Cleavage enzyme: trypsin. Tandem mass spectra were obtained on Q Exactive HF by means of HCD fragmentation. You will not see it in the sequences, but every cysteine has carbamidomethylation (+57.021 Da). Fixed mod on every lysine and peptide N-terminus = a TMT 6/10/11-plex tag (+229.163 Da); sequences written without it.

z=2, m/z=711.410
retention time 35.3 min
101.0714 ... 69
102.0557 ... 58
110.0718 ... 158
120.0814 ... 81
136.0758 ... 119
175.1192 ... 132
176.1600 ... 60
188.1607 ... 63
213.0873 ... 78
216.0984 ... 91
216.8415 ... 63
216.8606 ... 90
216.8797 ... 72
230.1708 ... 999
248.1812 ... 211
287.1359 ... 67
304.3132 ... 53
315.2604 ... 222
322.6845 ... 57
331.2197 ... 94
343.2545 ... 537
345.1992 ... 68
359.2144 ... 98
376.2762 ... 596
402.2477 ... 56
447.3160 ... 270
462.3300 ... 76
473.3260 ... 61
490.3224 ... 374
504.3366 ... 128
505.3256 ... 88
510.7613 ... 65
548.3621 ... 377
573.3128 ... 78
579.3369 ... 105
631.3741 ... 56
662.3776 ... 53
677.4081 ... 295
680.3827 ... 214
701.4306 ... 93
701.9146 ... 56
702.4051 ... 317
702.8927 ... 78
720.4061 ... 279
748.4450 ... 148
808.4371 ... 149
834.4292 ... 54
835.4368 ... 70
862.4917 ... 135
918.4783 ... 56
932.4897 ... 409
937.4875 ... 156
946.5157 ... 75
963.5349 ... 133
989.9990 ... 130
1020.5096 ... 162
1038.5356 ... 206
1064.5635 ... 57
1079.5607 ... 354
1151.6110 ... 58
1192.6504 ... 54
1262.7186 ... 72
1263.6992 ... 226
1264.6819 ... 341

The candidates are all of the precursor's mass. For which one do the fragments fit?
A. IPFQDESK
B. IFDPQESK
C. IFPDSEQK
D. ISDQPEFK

C. b and y ions matched in the spectrum: 4 for A, 7 for B, 10 for C and 3 for D.

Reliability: very strong, 99%
Marked peaks:
376.2762 → y1
504.3366 → y2
720.4061 → y4
835.4368 → y5
932.4897 → y6
1079.5607 → y7
343.2545 → b1
490.3224 → b2
702.4051 → b4
918.4783 → b6
315.2604 → a1
462.3300 → a2
702.8927 → prec-17^2+
101.0714 → immonium Q
102.0557 → immonium E
120.0814 → immonium F
230.1708 → cleaved tag